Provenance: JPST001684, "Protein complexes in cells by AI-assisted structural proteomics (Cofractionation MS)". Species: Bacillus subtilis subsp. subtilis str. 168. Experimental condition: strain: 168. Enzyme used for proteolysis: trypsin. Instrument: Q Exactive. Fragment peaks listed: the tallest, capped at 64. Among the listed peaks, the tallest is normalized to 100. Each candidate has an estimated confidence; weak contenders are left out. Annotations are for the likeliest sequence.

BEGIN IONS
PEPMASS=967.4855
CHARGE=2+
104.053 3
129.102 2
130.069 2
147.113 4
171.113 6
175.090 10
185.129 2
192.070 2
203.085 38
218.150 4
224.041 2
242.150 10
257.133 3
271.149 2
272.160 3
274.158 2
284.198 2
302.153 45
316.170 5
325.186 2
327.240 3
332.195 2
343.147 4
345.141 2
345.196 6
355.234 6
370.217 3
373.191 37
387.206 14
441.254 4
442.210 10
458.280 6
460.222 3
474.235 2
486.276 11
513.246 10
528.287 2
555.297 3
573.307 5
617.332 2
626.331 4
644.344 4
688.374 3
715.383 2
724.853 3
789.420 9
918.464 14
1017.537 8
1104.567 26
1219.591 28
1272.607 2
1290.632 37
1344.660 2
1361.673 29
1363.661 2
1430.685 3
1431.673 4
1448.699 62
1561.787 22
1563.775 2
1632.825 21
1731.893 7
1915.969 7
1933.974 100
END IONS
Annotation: y1 = 147.113, y2 = 218.150, y3 = 332.195, y5 = 617.332, y6 = 688.374, y7 = 789.420, y8 = 918.464, y9 = 1017.537, y10 = 1104.567, y11 = 1219.591, y12 = 1290.632, y13 = 1361.673, y14 = 1448.699, y14++ = 724.853, y15 = 1561.787, y16 = 1632.825, y17 = 1731.893, b2 = 203.085, b3 = 302.153, b4 = 373.191, b5 = 486.276, b6 = 573.307, b7 = 644.344, b8 = 715.383, y1-H2O = 129.102, y14-H2O = 1430.685, y14-NH3 = 1431.673, b6-H2O = 555.297, b7-H2O = 626.331, a2 = 175.090, a3 = 274.158, a4 = 345.196, a5 = 458.280, parent = 1933.974, int(AV) = 171.113, int(AL) = 185.129, int(AVA) = 242.150, int(ALS) = 272.160, int(VAL) = 284.198, int(SAAD) = 345.141, int(AVAL) = 355.234, immonium M = 104.053
Proposed peptides:
  MAVALSAADSVETARENAK (prob. 99%)
PTMs: none | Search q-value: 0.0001 | Organism: Bacillus subtilis | Measured neutral mass: 1932.956 Da